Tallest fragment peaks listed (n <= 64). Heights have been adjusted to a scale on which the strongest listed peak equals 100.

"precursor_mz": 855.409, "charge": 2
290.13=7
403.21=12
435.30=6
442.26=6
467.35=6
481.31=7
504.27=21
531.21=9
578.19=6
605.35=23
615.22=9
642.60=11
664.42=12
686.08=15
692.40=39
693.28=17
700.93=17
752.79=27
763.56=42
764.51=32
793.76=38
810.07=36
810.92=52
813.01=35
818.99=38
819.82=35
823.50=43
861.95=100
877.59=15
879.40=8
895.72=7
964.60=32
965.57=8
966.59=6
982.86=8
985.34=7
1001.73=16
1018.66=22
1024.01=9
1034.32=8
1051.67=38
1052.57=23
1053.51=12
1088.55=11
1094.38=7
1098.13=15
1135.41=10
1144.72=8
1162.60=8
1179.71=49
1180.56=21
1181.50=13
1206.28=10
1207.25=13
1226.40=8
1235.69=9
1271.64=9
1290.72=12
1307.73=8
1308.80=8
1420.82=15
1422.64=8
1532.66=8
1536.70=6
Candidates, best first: {"AAM[+15.9949]LQQSSNASTSELR": 0.99}
Modifications: oxidation on M3
Share of listed intensity explained: 39%
Bond coverage: 11 of 15
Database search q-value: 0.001
Specificity: one end was not made by the enzyme
Labelled peaks:
290.13=7 <b3>
403.21=12 <b4>
435.30=6 <unknown>
442.26=6 <unknown>
467.35=6 <unknown>
481.31=7 <unknown>
504.27=21 <y4>
531.21=9 <b5>
578.19=6 <unknown>
605.35=23 <y5>
615.22=9 <unknown>
642.60=11 <b6-NH3>
664.42=12 <unknown>
686.08=15 <unknown>
692.40=39 <y6>
693.28=17 <y6 iso1>
700.93=17 <unknown>
752.79=27 <unknown>
763.56=42 <y7>
764.51=32 <unknown>
793.76=38 <unknown>
810.07=36 <unknown>
810.92=52 <unknown>
813.01=35 <unknown>
818.99=38 <unknown>
819.82=35 <unknown>
823.50=43 <unknown>
861.95=100 <unknown>
877.59=15 <y8>
879.40=8 <unknown>
895.72=7 <unknown>
964.60=32 <y9>
965.57=8 <y9 iso1>
966.59=6 <unknown>
982.86=8 <unknown>
985.34=7 <unknown>
1001.73=16 <unknown>
1018.66=22 <b10>
1024.01=9 <unknown>
1034.32=8 <unknown>
1051.67=38 <y10>
1052.57=23 <y10 iso1>
1053.51=12 <unknown>
1088.55=11 <b11-NH3>
1094.38=7 <unknown>
1098.13=15 <unknown>
1135.41=10 <unknown>
1144.72=8 <unknown>
1162.60=8 <y11-NH3>
1179.71=49 <y11>
1180.56=21 <y11 iso1>
1181.50=13 <unknown>
1206.28=10 <unknown>
1207.25=13 <unknown>
1226.40=8 <unknown>
1235.69=9 <unknown>
1271.64=9 <unknown>
1290.72=12 <y12-NH3>
1307.73=8 <y12>
1308.80=8 <y12 iso1>
1420.82=15 <y13>
1422.64=8 <b14>
1532.66=8 <unknown>
1536.70=6 <unknown>

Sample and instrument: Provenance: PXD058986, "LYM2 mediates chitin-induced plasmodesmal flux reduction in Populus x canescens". Sample source (organism): Populus tremula x Populus alba. The sample: strain: INRA 717-1B4; material: leaf; extract: chitin bead affinity pull-down, SDS-PAGE gel slice in-gel tryptic digest. The digestion used trypsin. The mass spectrometer was LTQ Orbitrap Velos. The fragment scans are low resolution (about ±0.5 m/z).